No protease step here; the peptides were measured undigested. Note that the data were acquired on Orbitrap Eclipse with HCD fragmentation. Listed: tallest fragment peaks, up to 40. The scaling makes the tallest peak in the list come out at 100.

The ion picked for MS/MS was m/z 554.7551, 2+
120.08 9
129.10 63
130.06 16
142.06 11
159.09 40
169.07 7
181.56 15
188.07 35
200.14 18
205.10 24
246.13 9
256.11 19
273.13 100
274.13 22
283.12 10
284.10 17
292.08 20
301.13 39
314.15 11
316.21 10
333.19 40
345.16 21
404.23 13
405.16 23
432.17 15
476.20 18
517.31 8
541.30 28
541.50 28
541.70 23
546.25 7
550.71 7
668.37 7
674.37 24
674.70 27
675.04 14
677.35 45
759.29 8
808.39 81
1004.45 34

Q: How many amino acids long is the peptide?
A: Residue count: 8.

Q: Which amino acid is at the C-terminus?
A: W = tryptophan.

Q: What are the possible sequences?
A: NWMC[Carbamidomethyl]LAKW
Confidence in the match: 99%
Could also be: none in contention

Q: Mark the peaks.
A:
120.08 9 ?
129.10 63 ?
130.06 16 ?
142.06 11 ?
159.09 40 immonium W
169.07 7 ?
181.56 15 ?
188.07 35 ?
200.14 18 AK internal
205.10 24 y1
246.13 9 ?
256.11 19 ?
273.13 100 a2
274.13 22 ?
283.12 10 b2-18
284.10 17 b2-17
292.08 20 MC[Carbamidomethyl] internal
301.13 39 b2
314.15 11 ?
316.21 10 ?
333.19 40 y2
345.16 21 C[Carbamidomethyl]LA internal
404.23 13 y3
405.16 23 MC[Carbamidomethyl]L internal
432.17 15 b3
476.20 18 MC[Carbamidomethyl]LA internal
517.31 8 y4
541.30 28 ?
541.50 28 ?
541.70 23 ?
546.25 7 prec-17^2
550.71 7 ?
668.37 7 ?
674.37 24 ?
674.70 27 ?
675.04 14 ?
677.35 45 y5
759.29 8 b6-17
808.39 81 y6
1004.45 34 ?